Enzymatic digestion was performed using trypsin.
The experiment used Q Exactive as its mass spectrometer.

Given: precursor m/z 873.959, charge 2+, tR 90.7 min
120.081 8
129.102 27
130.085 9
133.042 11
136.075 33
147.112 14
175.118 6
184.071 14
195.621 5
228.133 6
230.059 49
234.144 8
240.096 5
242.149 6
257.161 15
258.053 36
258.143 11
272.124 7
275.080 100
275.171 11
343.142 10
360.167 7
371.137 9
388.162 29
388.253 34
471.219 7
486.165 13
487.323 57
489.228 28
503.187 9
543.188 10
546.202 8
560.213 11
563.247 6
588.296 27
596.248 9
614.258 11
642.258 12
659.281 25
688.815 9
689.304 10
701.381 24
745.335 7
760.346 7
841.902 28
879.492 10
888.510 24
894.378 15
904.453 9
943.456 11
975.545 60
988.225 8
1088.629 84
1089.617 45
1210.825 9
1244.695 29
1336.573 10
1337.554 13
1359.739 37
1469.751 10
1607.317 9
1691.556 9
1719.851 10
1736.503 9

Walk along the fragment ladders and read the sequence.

Given a precursor m/z of 873.959 and a charge of 2+, the neutral mass equals 1745.903 Da.

y series, read from the C-terminus, starting from water plus a proton (19.018):
y1 147.112: +128.094 = K
y2 275.171: +128.059 = Q
y3 388.253: +113.082 = L/I
y4 487.323: +99.070 = V
y? 888.510: +401.187 = a stretch of undetermined residues
y? 975.545: +87.035 = S
y? 1088.629: +113.084 = L/I
y? 1359.739: +271.110 = perhaps D + R (order unknown)
Step from the final y ion to the whole peptide (MH+): 387.17 = a stretch of undetermined residues

b ladder from the N-terminus, baseline proton = 1.007:
b2 275.080: +274.073 = perhaps C(+57.02) + N (order unknown)
b3 388.162: +113.082 = L/I
b4 503.187: +115.025 = D
b5 560.213: +57.026 = G
b6 659.281: +99.068 = V

Result: <274.073>LDGVLS<401.187>VLQK, incomplete where a mass is shown. L stands for leucine or isoleucine, which have the same mass.

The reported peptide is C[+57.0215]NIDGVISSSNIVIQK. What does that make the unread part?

274.073: C[+57.0215]N, 274.074 by calculation
401.187: SSNI, 401.191 by calculation
Total: 1745.898 Da calculated, 1745.903 Da from the precursor.

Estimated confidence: confident, 99%
Ions assigned: b2 275.080, y10 1088.629, y9 975.545, y4 487.323, y13 1359.739, b2-NH3 258.053, y3 388.253, b3 388.162, y1-H2O 129.102, b6 659.281, y8 888.510, y2-H2O 257.161, y1 147.112, b4-NH3 486.165, b6-NH3 642.258, y2-NH3 258.143, b5 560.213, y2 275.171, a1 133.042, b5-NH3 543.188, b4 503.187, b3-NH3 371.137, y1-NH3 130.085, a3 360.167, internal DGV 272.124, internal NI 228.133, internal IQ 242.149